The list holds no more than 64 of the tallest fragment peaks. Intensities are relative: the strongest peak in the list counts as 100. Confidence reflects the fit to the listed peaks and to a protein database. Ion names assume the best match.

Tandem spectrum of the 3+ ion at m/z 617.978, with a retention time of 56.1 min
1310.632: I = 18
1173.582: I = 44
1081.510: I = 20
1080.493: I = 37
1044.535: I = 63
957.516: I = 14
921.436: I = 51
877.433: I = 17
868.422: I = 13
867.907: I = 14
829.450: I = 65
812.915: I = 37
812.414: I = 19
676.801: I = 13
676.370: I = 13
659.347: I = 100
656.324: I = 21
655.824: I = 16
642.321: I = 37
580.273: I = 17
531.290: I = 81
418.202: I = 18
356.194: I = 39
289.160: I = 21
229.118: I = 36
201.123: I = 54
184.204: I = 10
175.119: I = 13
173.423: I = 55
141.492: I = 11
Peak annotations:
659.347	y5
531.290	y4
829.450	y7
1044.535	y9
201.123	a2
1173.582	y10
812.915	y14²⁺+i
642.321	y5-NH3
1080.493	b10
229.118	b2
656.324	y11²⁺+i
289.160	y2
812.414	y14²⁺
1310.632	y11
418.202	y3
655.824	y11²⁺
867.907	y15-H2O²⁺
957.516	y8
175.119	y1
868.422	y15-NH3²⁺
Possible peptides:
* VEALEHESQGLQLENR - very strong
Chemical formula: C77H126N24O29
Matched intensity: 75%
Organism: Homo sapiens
Precursor neutral mass: 1850.912 Da

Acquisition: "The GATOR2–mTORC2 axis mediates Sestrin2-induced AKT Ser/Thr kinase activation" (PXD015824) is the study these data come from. Sample: Homo sapiens. Protein cleavage by trypsin. Tandem mass spectra were obtained on Orbitrap Fusion by means of HCD fragmentation.